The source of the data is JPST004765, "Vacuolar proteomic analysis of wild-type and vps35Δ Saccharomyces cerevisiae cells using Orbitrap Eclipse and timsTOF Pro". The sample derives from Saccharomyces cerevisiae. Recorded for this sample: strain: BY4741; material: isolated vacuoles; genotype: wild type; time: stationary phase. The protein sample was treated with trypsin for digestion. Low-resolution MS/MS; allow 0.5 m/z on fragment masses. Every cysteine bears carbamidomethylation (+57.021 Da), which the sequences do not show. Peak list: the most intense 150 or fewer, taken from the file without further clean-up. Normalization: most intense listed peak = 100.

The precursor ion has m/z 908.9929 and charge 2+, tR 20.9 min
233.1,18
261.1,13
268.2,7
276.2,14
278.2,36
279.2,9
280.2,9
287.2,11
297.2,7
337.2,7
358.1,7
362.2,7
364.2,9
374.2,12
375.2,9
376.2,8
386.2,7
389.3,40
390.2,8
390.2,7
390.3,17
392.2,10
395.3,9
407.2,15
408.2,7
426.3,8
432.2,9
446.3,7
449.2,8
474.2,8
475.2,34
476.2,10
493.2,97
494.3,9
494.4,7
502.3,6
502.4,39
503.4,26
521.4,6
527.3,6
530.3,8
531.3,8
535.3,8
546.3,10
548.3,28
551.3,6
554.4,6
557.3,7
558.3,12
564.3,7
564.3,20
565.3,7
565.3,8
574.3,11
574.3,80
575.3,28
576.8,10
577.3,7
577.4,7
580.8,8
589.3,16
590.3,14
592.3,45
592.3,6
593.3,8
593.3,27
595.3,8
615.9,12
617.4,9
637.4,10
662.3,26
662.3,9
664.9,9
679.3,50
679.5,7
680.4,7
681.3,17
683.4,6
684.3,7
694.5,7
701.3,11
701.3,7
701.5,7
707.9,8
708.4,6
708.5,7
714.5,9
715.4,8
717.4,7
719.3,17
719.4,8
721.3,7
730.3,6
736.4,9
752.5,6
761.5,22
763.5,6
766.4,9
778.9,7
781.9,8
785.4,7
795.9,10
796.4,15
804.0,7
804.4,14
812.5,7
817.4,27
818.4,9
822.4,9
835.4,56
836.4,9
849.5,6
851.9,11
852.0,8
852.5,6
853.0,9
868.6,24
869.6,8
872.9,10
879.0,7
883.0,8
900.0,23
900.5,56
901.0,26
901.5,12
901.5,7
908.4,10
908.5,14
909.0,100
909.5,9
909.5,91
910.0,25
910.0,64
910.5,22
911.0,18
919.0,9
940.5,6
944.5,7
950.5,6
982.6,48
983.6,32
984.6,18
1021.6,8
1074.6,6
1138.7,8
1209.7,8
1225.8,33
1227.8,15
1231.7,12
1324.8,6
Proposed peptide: NYNTVSGVNGPLVILEK (99%)
Calculated monoisotopic mass: 1815.9731 Da; Mass error: -1.0 ppm; Intensity explained: 37%; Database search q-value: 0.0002; From protein: V-type proton ATPase subunit B (VMA2, P16140); Residues: 27-43
Assigned peaks: 276.2 y2; 389.3 y3; 502.4 y4; 714.5 y6; 868.6 y8; 982.6 y9; 1138.7 y11; 1225.8 y12; 1324.8 y13; 852.0 y16++; 278.2 b2; 392.2 b3; 493.2 b4; 592.3 b5; 679.3 b6; 736.4 b7; 835.4 b8; 261.1 b2-NH3; 374.2 b3-H2O; 475.2 b4-H2O; 574.3 b5-H2O; 662.3 b6-NH3; 719.3 b7-NH3; 817.4 b8-H2O; 364.2 a3; 564.3 a5; 708.4 a7; 900.0 parent-H2O++; 390.2 y3 M+1; 494.3 b4 M+1; 836.4 b8 M+1; 869.6 y8 M+1; 983.6 y9 M+1